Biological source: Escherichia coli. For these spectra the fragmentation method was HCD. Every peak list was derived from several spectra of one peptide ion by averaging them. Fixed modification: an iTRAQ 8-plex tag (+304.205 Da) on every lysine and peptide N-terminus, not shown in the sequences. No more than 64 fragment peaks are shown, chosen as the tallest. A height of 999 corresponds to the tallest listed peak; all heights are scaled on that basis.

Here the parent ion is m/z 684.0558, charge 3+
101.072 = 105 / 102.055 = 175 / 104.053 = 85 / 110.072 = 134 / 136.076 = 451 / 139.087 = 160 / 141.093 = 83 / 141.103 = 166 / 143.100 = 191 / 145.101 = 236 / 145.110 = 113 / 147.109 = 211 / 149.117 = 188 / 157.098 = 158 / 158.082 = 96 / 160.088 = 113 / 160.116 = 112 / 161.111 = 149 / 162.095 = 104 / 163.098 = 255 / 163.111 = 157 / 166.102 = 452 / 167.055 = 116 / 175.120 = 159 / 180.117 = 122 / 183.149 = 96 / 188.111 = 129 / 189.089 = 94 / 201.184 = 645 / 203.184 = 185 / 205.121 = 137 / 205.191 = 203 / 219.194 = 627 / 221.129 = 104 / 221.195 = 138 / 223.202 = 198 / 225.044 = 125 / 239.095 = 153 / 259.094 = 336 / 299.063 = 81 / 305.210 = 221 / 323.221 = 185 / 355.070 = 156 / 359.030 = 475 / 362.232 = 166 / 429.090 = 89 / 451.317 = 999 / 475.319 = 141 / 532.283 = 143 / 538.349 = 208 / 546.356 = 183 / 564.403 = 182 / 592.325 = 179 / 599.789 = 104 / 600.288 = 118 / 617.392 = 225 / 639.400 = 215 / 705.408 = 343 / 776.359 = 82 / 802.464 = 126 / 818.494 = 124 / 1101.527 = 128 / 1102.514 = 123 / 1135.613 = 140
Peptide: GETILTSELYTSK 99%
Mods: only the fixed ones
Formula: C77[13C]14H152N20[15N]2O30
Intensity explained: 27%
From protein: UPF0339 protein YegP (yegP, P76402)
Order not fixed by the main ion series: E2-T3, T6-E8
Peak identities:
101.072 = 105 [none] / 102.055 = 175 [Imm-E] / 104.053 = 85 [none] / 110.072 = 134 [none] / 136.076 = 451 [Imm-Y] / 139.087 = 160 [none] / 141.093 = 83 [none] / 141.103 = 166 [none] / 143.100 = 191 [none] / 145.101 = 236 [none] / 145.110 = 113 [none] / 147.109 = 211 [none] / 149.117 = 188 [none] / 157.098 = 158 [none] / 158.082 = 96 [none] / 160.088 = 113 [none] / 160.116 = 112 [none] / 161.111 = 149 [none] / 162.095 = 104 [none] / 163.098 = 255 [none] / 163.111 = 157 [none] / 166.102 = 452 [none] / 167.055 = 116 [none] / 175.120 = 159 [none] / 180.117 = 122 [none] / 183.149 = 96 [none] / 188.111 = 129 [none] / 189.089 = 94 [none] / 201.184 = 645 [none] / 203.184 = 185 [none] / 205.121 = 137 [none] / 205.191 = 203 [none] / 219.194 = 627 [none] / 221.129 = 104 [none] / 221.195 = 138 [none] / 223.202 = 198 [none] / 225.044 = 125 [none] / 239.095 = 153 [none] / 259.094 = 336 [none] / 299.063 = 81 [none] / 305.210 = 221 [intact tag] / 323.221 = 185 [none] / 355.070 = 156 [none] / 359.030 = 475 [none] / 362.232 = 166 [b1] / 429.090 = 89 [none] / 451.317 = 999 [y1] / 475.319 = 141 [none] / 532.283 = 143 [none] / 538.349 = 208 [y2] / 546.356 = 183 [none] / 564.403 = 182 [none] / 592.325 = 179 [b3] / 599.789 = 104 [none] / 600.288 = 118 [none] / 617.392 = 225 [none] / 639.400 = 215 [y3] / 705.408 = 343 [b4] / 776.359 = 82 [none] / 802.464 = 126 [y4] / 818.494 = 124 [b5] / 1101.527 = 128 [none] / 1102.514 = 123 [none] / 1135.613 = 140 [b8]